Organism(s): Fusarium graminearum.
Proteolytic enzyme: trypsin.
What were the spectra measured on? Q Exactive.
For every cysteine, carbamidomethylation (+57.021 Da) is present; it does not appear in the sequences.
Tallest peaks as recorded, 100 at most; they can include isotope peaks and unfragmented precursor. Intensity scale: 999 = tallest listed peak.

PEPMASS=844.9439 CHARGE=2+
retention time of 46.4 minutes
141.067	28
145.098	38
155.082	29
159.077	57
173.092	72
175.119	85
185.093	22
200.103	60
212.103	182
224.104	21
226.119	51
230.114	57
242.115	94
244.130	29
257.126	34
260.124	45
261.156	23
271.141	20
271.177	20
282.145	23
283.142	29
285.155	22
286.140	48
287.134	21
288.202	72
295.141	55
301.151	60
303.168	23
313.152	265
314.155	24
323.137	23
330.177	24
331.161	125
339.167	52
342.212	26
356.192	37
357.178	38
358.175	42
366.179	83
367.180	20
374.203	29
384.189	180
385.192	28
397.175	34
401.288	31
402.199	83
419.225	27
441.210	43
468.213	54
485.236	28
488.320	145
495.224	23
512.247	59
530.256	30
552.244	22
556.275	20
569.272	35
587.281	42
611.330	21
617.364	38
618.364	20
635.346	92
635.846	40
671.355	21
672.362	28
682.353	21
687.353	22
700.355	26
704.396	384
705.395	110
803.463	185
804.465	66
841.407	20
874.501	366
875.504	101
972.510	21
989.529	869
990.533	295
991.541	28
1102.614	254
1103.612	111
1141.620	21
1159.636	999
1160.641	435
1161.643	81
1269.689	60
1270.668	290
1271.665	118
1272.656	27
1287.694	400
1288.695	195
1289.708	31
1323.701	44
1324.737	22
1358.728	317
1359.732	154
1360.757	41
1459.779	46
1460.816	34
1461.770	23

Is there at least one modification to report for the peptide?
No.

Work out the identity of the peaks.
141.067 = b2-H2O, 145.098 = internal AT-CO, 155.082 = internal AT-H2O, 159.077 = b2, 173.092 = internal AT, 175.119 = y1, 200.103 = internal AQ, 212.103 = b3-H2O, 226.119 = internal ATA-H2O, 230.114 = b3, 242.115 = internal SAT-H2O, 244.130 = internal ATA, 257.126 = internal AQG, 260.124 = internal SAT, 271.177 = y2-NH3, 283.142 = internal TAQ-H2O, 286.140 = internal GID, 288.202 = y2, 301.151 = internal TAQ, 303.168 = a4, 313.152 = b4-H2O, 314.155 = b4-H2O 13C, 331.161 = b4, 357.178 = internal GIDA, 358.175 = internal TAQG, 374.203 = a5, 384.189 = b5-H2O, 385.192 = b5-H2O 13C, 401.288 = y3, 402.199 = b5, 488.320 = y4, 512.247 = b6-H2O, 530.256 = b6, 569.272 = b7-H2O, 587.281 = b7, 617.364 = y5, 618.364 = y5 13C, 635.346 = y12-H2O^2+, 635.846 = y12-H2O^2+ 13C, 671.355 = y13-NH3^2+, 682.353 = b8-H2O, 704.396 = y6, 705.395 = y6 13C, 803.463 = y7, 804.465 = y7 13C, 874.501 = y8, 875.504 = y8 13C, 972.510 = y9-NH3, 989.529 = y9, 990.533 = y9 13C, 991.541 = y9 13C2, 1102.614 = y10, 1103.612 = y10 13C, 1141.620 = y11-H2O, 1159.636 = y11, 1160.641 = y11 13C, 1161.643 = y11 13C2, 1269.689 = y12-H2O, 1270.668 = y12-NH3, 1271.665 = y12-NH3 13C, 1287.694 = y12, 1288.695 = y12 13C, 1289.708 = y12 13C2, 1358.728 = y13, 1359.732 = y13 13C, 1459.779 = y14

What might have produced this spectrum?
  ASATAQGIDAVSESIIR | high

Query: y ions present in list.
y1, y2, y3, y4, y5, y6, y7, y8, y9, y10, y11, y12, y13 and y14.

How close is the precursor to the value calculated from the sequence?
Computed m/z 844.9443, giving -0.5 ppm error.

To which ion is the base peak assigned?
m/z 1159.636 corresponds to y11, i.e. the last 11 residues (GIDAVSESIIR), charge 1+.